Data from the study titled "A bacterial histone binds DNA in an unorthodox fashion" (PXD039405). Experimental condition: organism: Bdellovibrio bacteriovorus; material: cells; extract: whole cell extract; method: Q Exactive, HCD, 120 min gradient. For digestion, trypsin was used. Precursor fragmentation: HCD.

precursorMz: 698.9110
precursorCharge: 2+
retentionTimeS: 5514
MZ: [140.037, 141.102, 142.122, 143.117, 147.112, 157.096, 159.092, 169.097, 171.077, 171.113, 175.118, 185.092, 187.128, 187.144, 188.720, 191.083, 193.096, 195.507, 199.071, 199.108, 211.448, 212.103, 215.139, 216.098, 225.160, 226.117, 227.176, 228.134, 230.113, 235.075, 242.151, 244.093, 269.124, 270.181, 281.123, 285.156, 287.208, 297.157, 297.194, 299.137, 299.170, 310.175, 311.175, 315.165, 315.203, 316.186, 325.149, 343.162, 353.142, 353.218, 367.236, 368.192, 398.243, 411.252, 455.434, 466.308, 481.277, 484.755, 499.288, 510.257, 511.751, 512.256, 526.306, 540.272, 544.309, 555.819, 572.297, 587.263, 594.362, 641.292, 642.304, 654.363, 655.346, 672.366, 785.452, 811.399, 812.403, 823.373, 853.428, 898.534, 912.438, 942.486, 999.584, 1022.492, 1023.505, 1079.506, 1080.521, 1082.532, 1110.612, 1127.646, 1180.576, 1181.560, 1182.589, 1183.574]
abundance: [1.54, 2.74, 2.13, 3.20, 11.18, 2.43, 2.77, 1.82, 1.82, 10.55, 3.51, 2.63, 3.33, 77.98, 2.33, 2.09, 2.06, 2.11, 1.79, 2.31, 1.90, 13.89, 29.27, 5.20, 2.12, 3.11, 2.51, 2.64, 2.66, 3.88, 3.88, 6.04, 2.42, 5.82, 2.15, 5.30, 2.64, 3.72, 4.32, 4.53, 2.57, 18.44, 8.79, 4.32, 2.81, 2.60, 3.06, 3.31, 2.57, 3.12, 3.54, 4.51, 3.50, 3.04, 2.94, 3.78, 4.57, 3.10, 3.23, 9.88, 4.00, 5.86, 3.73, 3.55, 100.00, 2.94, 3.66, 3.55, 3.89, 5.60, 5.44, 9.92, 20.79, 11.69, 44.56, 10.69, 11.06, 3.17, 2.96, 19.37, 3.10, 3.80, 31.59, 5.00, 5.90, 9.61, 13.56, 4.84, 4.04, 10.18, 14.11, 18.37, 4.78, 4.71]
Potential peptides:
* LGVQTIIQPGGSVK	secure, 99%
Mods: none; Precursor mass error: -0.8 ppm; Intensity explained: 46%; Bond coverage: 8 of 13; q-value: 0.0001; Taxon: Bdellovibrio bacteriovorus; Residues whose order the peaks leave open: L1-G2, P9-V13
Ion assignments: 544.309 y6 | 785.452 y8 | 999.584 y10 | 655.346 y7-NH3 | 898.534 y9 | 212.103 int PGG | 672.366 y7 | 147.112 y1 | 171.113 b2 | 1127.646 y11 | 654.363 y7-H2O | 270.181 b3 | 285.156 int GVQ | 481.277 b5-H2O | 299.137 int PGGS | 1110.612 y11-NH3 | 594.362 b6-H2O | 242.151 int IQ | 398.243 b4 | 499.288 b5 | 143.117 a2 | 226.117 int QP | 315.203 y3-H2O | 230.113 int QT | 228.134 int VQ | 316.186 y3-NH3 | 227.176 int II | 157.096 int GV
Likely interfering peptide: TITGPNGLMAEYK [z=2] - 215.139 b2 | 310.175 y2 | 510.257 y4 | 641.292 y5 | 811.399 y7 | 1022.492 y9